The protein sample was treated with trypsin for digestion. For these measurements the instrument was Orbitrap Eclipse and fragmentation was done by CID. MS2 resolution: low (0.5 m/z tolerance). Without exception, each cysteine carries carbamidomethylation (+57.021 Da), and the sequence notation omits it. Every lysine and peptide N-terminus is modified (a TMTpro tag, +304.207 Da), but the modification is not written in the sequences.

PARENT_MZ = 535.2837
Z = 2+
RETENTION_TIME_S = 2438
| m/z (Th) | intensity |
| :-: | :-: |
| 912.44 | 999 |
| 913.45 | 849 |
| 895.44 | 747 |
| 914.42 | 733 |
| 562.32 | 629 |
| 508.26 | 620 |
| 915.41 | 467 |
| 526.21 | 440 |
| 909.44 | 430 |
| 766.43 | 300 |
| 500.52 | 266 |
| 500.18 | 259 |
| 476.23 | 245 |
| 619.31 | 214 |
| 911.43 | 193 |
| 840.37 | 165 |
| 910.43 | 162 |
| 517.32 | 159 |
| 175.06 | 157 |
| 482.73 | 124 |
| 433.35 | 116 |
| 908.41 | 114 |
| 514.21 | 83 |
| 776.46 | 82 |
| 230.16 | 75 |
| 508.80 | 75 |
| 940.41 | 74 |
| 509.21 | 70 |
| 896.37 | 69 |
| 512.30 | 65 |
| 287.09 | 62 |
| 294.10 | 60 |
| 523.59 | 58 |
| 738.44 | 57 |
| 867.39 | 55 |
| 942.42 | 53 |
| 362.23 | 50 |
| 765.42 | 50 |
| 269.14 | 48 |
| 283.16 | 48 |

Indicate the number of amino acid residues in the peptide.
The peptide is 7 residues long.

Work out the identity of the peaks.
175.06 -> y(1) +R | 508.26 -> y(4) +GFE | 362.23 -> b(1) +G | 433.35 -> b(2) +A | 562.32 -> b(3) +E | 619.31 -> b(4) +G | 766.43 -> b(5) +F | 895.44 -> b(6) +E | 287.09 -> y(2)-NH3 | 738.44 -> a(5) | 867.39 -> a(6) | 526.21 -> prec-H2O++ | 896.37 -> b(6) isotope

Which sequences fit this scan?
* GAEGFER (0.99)

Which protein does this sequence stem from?
Acyl-[acyl-carrier-protein] dehydrogenase MbtN (KY5_7096, A0A291QKW5), residues 190 to 196.

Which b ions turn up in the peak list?
b1, b2, b3, b4, b5 and b6.

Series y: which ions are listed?
y1 and y4.